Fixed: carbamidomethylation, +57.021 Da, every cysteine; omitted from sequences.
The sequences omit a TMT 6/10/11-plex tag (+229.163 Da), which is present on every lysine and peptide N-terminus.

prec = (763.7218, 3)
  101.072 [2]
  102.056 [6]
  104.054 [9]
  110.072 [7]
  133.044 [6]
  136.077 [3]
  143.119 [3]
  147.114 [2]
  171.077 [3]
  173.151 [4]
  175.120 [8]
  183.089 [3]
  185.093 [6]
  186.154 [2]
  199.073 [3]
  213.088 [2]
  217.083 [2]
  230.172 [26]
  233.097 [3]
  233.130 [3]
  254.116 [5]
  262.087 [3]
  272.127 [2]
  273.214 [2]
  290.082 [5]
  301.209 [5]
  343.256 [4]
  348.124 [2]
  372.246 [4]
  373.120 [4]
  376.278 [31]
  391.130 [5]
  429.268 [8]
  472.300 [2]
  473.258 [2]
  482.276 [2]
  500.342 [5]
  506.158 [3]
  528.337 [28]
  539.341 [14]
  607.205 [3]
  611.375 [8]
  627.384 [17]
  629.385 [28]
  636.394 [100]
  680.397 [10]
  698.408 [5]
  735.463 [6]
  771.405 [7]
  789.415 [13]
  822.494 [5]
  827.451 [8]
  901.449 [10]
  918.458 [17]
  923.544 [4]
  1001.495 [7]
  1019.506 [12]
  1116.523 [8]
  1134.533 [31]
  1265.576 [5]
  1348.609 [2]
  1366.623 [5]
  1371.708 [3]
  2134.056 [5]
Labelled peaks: 102.06 immonium E | 104.05 immonium M | 133.04 immonium C(cam) | 136.08 immonium Y | 199.07 TD-H2O internal | 217.08 TD internal | 230.17 cleaved tag | 233.10 MT internal | 262.09 TC internal | 273.21 a1 | 290.08 CE internal | 301.21 b1 | 348.12 TDM internal | 372.25 b2 | 373.12 TCE-H2O internal | 376.28 y1 | 391.13 TCE internal | 429.27 b3 | 500.34 a4 | 506.16 CETD internal | 528.34 b4 | 539.34 y2 | 611.38 b5-H2O | 629.39 b5 | 636.39 y3 | 735.46 y4 | 771.41 b6-H2O | 789.42 b6 | 822.49 y5 | 918.46 b7 | 923.54 y6 | 1001.50 b8-H2O | 1019.51 b8 | 1116.52 b9-H2O | 1134.53 b9 | 1265.58 b10 | 1348.61 b11-H2O | 1366.62 b11 | 1371.71 y10
Candidates:
1. AAGVTCETDMTTSVPYK | firm, 99%
Modifications: only the fixed ones
Molecular formula: C92[13C]8H163N21[15N]2O33S2
Precursor mass error: +0.1 ppm
Backbone bonds with an ion: 16 of 16
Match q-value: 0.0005
Protein's organism: Cupriavidus necator
Measured neutral mass: 2288.144 Da
Order taken from the database: none

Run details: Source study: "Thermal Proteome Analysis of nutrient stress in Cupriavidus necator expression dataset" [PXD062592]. The sample analysed here came from Cupriavidus necator H16. Sample conditions: strain: H16; material: cells. Digestion protease: trypsin. Mass spectrometer: Q Exactive. Note that fragments of known charge are reported as if singly charged.